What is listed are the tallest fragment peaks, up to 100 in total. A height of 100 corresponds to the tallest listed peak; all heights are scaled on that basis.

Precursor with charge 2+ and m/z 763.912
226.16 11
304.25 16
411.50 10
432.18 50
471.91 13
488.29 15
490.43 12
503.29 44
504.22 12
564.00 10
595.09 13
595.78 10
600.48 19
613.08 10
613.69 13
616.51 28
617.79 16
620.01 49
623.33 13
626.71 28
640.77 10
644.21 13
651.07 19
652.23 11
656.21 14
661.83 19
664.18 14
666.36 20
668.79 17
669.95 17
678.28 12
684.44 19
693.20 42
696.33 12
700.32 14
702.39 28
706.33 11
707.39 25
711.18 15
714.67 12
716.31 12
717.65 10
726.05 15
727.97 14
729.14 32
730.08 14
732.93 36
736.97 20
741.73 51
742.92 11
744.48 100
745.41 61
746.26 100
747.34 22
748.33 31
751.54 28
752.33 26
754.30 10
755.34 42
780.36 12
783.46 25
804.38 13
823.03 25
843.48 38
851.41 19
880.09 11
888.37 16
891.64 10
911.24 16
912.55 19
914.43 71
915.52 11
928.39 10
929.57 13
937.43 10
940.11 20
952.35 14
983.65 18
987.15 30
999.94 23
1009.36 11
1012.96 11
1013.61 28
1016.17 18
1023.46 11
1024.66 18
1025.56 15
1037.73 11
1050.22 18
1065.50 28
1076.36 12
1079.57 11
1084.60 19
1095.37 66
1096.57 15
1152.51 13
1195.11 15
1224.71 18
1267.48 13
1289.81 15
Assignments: 304.25: y2 +ER, 432.18: y3 +Q, 503.29: y4 +A, 616.51: y5 +L, 744.48: y6 +Q, 843.48: y7 +V, 914.43: y8 +A, 1013.61: y9 +V, 1084.60: y10 +A, 684.44: b7, 783.46: b8 +V, 1024.66: b10 +QL, 666.36: b7-H2O, 755.34: prec-H2O²⁺, 504.22: y4 M+1, 745.41: y6 M+1, 915.52: y8 M+1
Peptide: EALEAVAVQLAQER (firm)
Explained intensity: 28% | Bonds covered: 9 of 13 | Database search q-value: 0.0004 | Neutral mass: 1525.809 Da | Residues the ladder does not order: E1-E4, E13-R14

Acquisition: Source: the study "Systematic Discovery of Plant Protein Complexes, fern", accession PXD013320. This sample is of Ceratopteris richardii origin. Conditions of this sample: run type: fraction series; material: frond extract; extract: native extract, size exclusion chromatography. Protease: trypsin. Instrument for these spectra: Orbitrap Fusion. MS2 resolution: low (0.5 m/z tolerance).